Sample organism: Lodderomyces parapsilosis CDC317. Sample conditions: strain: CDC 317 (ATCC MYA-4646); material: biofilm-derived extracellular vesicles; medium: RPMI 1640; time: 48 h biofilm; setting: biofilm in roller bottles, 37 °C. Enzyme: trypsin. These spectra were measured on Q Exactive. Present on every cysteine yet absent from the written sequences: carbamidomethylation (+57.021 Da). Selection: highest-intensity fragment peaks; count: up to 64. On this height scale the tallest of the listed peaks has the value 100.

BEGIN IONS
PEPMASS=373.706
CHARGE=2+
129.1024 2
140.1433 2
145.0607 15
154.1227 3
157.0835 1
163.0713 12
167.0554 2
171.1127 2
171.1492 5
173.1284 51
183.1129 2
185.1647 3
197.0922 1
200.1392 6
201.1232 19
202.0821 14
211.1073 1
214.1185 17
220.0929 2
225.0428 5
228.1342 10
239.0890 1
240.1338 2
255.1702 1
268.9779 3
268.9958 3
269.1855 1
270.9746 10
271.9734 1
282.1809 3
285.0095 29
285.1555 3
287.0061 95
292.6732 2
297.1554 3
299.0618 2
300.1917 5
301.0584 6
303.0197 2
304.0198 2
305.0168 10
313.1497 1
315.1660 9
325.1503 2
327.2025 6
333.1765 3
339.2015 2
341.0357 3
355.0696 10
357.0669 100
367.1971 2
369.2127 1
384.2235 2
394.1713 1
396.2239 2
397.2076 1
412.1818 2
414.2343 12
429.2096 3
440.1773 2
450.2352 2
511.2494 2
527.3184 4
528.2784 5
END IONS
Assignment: SLVNLGGS
Match confidence: 98%
Calculated mass: 745.3970 Da
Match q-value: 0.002
Organism: Homo sapiens
Measured neutral mass: 745.397 Da
Order not shown by the fragments: S1-L2, G7-S8
Peaks accounted for: {"y2-H2O+": 145.0607, "y2+": 163.0713, "a2+": 173.1284, "b2-H2O+": 183.1129, "b2+": 201.1232, "y3-H2O+": 202.0821, "y3+": 220.0929, "internal LGG": 228.1342, "b3-H2O+": 282.1809, "internal NLG": 285.1555, "b3+": 300.1917, "y4-H2O+": 315.1660, "internal LVN": 327.2025, "y4+": 333.1765, "internal VNLG": 384.2235, "b4-H2O+": 396.2239, "b4-NH3+": 397.2076, "b4+": 414.2343, "y5-H2O+": 429.2096, "b5+": 527.3184, "y6-H2O+": 528.2784}